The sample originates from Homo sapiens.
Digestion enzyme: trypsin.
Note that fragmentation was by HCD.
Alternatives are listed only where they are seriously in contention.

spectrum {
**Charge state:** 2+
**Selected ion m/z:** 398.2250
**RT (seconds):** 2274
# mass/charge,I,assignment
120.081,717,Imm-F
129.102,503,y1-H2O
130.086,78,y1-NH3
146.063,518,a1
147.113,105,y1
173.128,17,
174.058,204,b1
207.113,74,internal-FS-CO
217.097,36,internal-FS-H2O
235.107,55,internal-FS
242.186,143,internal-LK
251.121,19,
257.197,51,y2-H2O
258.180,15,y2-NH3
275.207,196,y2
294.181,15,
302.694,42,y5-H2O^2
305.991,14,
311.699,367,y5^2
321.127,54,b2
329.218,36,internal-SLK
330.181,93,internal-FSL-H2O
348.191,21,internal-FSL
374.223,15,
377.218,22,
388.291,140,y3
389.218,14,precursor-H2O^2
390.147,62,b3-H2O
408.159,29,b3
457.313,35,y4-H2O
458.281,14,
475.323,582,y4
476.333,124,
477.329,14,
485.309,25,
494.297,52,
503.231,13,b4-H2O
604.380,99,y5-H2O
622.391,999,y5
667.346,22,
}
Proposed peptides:
* [+42.0106]-MFSLKK	99%
Precursor error: -0.8 ppm
Intensity explained: 94%
Bonds covered: 5 of 5
From protein: RING-box protein 2 (RNF7, Q9UBF6)